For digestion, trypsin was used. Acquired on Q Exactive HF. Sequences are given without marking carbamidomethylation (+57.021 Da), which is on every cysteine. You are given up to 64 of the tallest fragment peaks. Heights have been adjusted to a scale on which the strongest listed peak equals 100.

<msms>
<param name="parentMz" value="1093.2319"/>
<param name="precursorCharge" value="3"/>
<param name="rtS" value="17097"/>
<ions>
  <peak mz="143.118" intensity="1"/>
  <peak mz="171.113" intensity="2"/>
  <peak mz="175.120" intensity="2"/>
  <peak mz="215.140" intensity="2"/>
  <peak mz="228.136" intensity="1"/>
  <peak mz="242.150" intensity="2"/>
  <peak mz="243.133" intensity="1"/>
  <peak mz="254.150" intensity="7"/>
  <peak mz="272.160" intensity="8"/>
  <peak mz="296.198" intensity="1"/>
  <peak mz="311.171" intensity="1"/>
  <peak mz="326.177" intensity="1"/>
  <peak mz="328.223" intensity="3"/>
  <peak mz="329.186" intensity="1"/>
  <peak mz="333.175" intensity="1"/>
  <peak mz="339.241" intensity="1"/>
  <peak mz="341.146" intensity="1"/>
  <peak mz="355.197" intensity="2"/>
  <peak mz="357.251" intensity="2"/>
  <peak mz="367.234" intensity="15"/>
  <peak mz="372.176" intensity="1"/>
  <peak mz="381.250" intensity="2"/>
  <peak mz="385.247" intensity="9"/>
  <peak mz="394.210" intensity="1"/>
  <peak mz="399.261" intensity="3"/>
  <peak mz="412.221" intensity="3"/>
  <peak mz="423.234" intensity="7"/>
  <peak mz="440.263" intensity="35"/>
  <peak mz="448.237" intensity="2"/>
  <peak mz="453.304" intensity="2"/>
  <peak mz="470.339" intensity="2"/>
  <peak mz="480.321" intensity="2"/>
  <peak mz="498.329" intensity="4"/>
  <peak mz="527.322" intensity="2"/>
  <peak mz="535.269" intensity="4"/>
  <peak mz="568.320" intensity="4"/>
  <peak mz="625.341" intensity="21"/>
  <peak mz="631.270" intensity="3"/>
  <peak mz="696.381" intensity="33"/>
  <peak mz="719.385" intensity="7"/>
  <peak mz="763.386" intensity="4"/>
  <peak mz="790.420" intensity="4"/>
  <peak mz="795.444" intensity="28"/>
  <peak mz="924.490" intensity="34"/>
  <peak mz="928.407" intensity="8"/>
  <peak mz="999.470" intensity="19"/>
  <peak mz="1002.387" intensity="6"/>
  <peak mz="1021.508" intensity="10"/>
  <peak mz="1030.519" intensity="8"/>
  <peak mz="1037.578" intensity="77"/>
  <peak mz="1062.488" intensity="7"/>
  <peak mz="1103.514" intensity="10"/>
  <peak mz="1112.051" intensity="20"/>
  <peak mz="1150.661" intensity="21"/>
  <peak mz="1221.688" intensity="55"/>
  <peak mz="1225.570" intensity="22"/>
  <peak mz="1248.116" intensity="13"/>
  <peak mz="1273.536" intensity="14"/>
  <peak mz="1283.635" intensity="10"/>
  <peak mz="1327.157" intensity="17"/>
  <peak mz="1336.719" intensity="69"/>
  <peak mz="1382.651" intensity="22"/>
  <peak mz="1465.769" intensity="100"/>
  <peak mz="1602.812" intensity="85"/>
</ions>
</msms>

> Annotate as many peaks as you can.
y14 (1465.769), y15 (1602.812), y10 (1037.578), y13 (1336.719), y12 (1221.688), y4 (440.263), y9 (924.490), y7 (696.381), y8 (795.444), y11 (1150.661), y6 (625.341), y20(2+) (1112.051), b25(2+) (1327.157), b4-18 (367.234), y20-17(2+) (1103.514), y19-18(2+) (1021.508), b4 (385.247), b3 (272.160), y19(2+) (1030.519), b3-18 (254.150), y4-17 (423.234), y5 (568.320), b5 (498.329), TLL internal (328.223), LQ internal (242.150), TL internal (215.140), b5-18 (480.321), a4 (357.251), y1 (175.120), b2 (171.113), a2 (143.118), QPPA internal (394.210), NL internal (228.136), LE internal (243.133), y3-17 (326.177)

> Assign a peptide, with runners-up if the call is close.
AVTLLQSAASIYDDNLHEDAILEVAGQPPAR [99%]

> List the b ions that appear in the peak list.
b2, b3, b4, b5 and b25.

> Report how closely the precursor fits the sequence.
Compared with the calculated m/z (1093.2282), the error amounts to +3.4 ppm.